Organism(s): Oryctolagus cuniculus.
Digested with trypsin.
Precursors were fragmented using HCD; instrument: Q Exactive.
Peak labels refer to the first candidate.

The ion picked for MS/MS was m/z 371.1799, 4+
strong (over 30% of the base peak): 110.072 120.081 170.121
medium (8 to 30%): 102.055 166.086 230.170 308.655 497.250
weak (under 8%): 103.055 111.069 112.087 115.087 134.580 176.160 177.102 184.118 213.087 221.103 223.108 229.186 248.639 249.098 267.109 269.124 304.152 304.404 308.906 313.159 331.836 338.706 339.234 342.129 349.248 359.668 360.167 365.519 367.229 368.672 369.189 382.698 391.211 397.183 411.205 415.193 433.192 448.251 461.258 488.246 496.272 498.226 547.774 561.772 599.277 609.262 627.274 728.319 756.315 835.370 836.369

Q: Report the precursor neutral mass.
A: With 1.00728 as the proton mass, (m/z − 1.00728) × 4 = 1480.690 Da.

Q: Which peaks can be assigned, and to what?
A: 166.09: y1 +F | 223.11: y2 +G | 360.17: y3 +H | 367.23: b1 +(+229.16)-H | 184.12: b1^2 | 496.27: b2 +E | 248.64: b2^2 | 313.16: b3^2 +E | 391.21: b4^2 +R | 497.25: b6^2 +PD | 331.84: b6^3 | 561.77: b7^2 +E | 304.15: b3-18^2 | 382.70: b4-17^2 | 488.25: b6-18^2 | 339.23: a1 | 213.09: internal PD | 249.10: internal EH-18 | 267.11: internal EH | 342.13: internal PDE | 369.19: internal RPD | 397.18: internal EER-18 | 415.19: internal EER | 498.23: internal ERPD | 102.06: Imm-E | 110.07: Imm-H | 112.09: Imm-R-17 | 120.08: Imm-F | 230.17: cleaved tag

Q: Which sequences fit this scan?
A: (+229.16)-HEERPDEHGF
Estimated confidence: secure

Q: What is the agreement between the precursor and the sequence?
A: The calculated m/z comes out at 371.1797, for an error of +0.5 ppm.

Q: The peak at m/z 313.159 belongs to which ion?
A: Identity of m/z 313.159: b3^2 - the first 3 residues (HEE), charge 2+.